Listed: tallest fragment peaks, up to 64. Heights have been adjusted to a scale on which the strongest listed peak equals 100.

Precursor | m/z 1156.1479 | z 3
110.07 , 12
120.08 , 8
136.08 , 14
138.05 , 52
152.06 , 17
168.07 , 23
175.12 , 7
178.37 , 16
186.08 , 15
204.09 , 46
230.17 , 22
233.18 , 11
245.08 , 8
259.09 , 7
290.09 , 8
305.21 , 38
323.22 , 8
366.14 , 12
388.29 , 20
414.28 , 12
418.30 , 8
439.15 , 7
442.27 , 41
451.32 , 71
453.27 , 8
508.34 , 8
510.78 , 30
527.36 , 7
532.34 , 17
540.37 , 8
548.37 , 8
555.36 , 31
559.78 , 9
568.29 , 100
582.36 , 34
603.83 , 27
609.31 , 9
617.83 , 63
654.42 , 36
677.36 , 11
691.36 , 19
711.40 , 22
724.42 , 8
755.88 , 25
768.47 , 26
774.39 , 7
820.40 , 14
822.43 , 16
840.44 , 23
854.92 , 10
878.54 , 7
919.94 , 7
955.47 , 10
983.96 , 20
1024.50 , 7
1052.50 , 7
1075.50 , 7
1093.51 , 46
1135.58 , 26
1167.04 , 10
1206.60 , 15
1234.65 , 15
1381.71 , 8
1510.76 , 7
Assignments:
451.32	y1 +K[TMTpro]
582.36	y2 +M
711.40	y3 +E
840.44	y4 +E
955.47	y5 +D
442.27	b1 +[TMTpro]-H
555.36	b2 +I
654.42	b3 +V
768.47	b4 +N
453.27	b5^2 +H
510.78	b6^2 +D
1135.58	b7 +D
568.29	b7^2
1234.65	b8 +V
617.83	b8^2
1381.71	b9 +F
691.36	b9^2
1510.76	b10 +E
755.88	b10^2
820.40	b11^2 +E
822.43	y4-H2O
1024.50	y6-H3PO4
559.78	b7-NH3^2
609.31	b8-NH3^2
854.92	b12-H3PO4^2
983.96	b14-H3PO4^2
414.28	a1
527.36	a2
245.08	internal DE
259.09	internal EE
110.07	imm. H
120.08	imm. F
305.21	cleaved tag
Best hit: [TMTpro]-HIVNHDDVFEES[Phospho]EELS[Phospho]S[Phospho]DEEMK[TMTpro]
Match confidence: 98%
Mods: a TMTpro tag on the N-terminus, phosphorylation on S12, phosphorylation on S16, phosphorylation on S17 and a TMTpro tag on K22 | Monoisotopic mass: 3465.4259 Da | Mass error: -1.2 ppm | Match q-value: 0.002 | Order taken from the database: S12-S17

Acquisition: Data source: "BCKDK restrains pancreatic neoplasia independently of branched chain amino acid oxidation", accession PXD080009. Sample species: Mus musculus. The digestion used trypsin. Fragmentation: HCD; instrument: Orbitrap Fusion Lumos.